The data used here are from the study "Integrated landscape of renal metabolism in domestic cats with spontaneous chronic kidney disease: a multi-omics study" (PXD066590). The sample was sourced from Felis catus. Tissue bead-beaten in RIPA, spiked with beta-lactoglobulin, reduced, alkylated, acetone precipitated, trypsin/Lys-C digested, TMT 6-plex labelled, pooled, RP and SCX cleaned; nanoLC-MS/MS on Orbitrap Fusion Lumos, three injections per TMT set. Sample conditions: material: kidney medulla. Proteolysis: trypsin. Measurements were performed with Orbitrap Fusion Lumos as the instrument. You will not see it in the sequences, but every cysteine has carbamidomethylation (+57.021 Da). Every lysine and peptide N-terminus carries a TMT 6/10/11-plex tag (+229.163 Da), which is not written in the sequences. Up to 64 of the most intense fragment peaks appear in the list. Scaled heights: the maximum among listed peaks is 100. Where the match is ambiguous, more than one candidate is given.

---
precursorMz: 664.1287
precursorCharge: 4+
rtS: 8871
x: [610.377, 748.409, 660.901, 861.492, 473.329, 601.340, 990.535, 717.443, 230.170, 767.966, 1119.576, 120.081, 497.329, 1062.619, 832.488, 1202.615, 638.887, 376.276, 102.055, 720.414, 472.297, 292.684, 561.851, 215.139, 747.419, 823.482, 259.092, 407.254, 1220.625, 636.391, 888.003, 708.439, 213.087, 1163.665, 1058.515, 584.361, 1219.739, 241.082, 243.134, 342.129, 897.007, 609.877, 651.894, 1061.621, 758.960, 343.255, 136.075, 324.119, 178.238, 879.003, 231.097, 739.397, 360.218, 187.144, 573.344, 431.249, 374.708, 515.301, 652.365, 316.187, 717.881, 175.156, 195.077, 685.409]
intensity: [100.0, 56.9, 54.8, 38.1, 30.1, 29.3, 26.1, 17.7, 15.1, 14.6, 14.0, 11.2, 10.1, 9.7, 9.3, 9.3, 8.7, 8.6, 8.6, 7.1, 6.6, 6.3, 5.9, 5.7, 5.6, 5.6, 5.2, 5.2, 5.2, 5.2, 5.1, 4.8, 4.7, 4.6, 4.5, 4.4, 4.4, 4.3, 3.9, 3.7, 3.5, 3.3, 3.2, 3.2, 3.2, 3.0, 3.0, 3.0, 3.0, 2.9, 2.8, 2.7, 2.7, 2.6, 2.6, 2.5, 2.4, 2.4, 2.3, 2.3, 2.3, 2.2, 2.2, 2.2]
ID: IEEFLEETLTPEKYPK
Estimated confidence: secure, 99%
Close rivals: none
Mass error: -0.5 ppm
Explained intensity: 88%
Bonds covered: 15 of 15
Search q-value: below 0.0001
Order not fixed by the main ion series: none
Assigned peaks:
610.377: y6(2+)
748.409: b4
660.901: y7(2+)
861.492: b5
473.329: y2
601.340: b3
990.535: b6
717.443: y8(2+)
230.170: intact tag
767.966: y9(2+)
1119.576: b7
120.081: immonium F
497.329: y4(2+)
832.488: y10(2+)
1202.615: b8-H2O
376.276: y1
102.055: immonium E
720.414: a4
472.297: b2
561.851: y5(2+)
215.139: int(TL)
747.419: int(PEKY)
823.482: y10-H2O(2+)
259.092: int(EE)
407.254: y6(3+)
1220.625: b8
636.391: y3
888.003: y11-H2O(2+)
708.439: y8-H2O(2+)
213.087: int(ET-H2O)
584.361: int(PEK)
1219.739: y6
241.082: int(EE-H2O)
243.134: int(LE)
897.007: y11(2+)
651.894: y7-H2O(2+)
758.960: y9-H2O(2+)
343.255: b1
136.075: immonium Y
231.097: int(ET)
187.144: int(TL-CO)
573.344: a3
316.187: int(TLT)
685.409: int(TPEK)